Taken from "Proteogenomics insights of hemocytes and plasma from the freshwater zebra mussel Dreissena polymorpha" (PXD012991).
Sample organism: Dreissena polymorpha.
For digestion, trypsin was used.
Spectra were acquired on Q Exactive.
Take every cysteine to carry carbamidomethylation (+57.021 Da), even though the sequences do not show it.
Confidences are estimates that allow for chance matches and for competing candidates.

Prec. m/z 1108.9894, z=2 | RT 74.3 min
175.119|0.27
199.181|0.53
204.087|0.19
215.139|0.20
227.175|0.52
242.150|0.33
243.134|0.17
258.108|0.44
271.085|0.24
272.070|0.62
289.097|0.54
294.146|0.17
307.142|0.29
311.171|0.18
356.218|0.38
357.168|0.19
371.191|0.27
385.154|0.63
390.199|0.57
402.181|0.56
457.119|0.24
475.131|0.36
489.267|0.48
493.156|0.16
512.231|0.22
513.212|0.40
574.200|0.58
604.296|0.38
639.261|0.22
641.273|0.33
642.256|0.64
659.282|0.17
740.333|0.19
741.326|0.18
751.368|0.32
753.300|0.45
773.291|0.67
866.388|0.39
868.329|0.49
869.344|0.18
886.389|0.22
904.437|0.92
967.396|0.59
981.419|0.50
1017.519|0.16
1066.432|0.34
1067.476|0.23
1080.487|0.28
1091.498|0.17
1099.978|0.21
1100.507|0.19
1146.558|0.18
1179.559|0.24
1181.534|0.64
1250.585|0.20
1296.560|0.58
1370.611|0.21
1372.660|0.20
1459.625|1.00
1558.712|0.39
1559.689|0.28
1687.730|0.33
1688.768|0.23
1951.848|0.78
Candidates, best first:
1. QCLQEVYDTVDDFDVNEK [99%]
Modified residues: only the fixed ones | Elemental formula: C94H141N23O37S | Calculated mass: 2215.9579 Da | Error: +2.8 ppm | Matched intensity: 49% | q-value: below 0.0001 | From protein: EF-hand domain-containing protein (DPMN_061345, A0A9D4HJ55) | Protein positions: 32-49 | Organism: Dreissena polymorpha | Neutral mass: 2215.964 Da | Residues whose order the peaks leave open: Q1-C2, N16-K18
Peak labels: y3 at 390.199; y4 at 489.267; y5 at 604.296; y6 at 751.368; y7 at 866.388; y8 at 981.419; y9 at 1080.487; y10 at 1181.534; y11 at 1296.560; y12 at 1459.625; y14 at 1687.730; b2 at 289.097; b3 at 402.181; b5 at 659.282; b2-H2O at 271.085; b2-NH3 at 272.070; b3-NH3 at 385.154; b4-H2O at 512.231; b4-NH3 at 513.212; b5-H2O at 641.273; b5-NH3 at 642.256; b6-H2O at 740.333; b6-NH3 at 741.326; p-H2O(2+) at 1099.978; int. LQ at 242.150; int. QE at 258.108; int. LQE at 371.191; int. DDFD at 493.156